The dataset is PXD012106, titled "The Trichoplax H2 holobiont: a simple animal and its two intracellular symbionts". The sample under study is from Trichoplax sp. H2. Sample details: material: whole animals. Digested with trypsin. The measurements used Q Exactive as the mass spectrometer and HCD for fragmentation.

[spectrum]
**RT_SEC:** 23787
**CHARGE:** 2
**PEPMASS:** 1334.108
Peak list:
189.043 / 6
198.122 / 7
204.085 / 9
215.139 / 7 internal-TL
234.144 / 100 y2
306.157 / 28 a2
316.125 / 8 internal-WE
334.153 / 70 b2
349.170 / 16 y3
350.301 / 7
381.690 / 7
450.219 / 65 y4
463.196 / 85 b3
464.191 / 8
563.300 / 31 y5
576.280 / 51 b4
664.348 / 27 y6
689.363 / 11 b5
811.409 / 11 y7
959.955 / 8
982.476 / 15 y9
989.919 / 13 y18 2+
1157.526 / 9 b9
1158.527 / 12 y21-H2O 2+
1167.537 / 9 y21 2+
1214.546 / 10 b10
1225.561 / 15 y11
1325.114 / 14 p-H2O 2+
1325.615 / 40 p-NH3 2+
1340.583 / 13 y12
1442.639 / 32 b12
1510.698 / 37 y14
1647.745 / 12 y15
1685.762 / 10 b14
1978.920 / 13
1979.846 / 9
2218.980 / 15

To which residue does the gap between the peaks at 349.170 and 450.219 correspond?
Taking the difference yields 101.049, in agreement with threonine (T), residue mass 101.048.

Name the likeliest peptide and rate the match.
- FWEIISDEHGLDNEGNFTLTDSK	99%

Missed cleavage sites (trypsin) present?
No.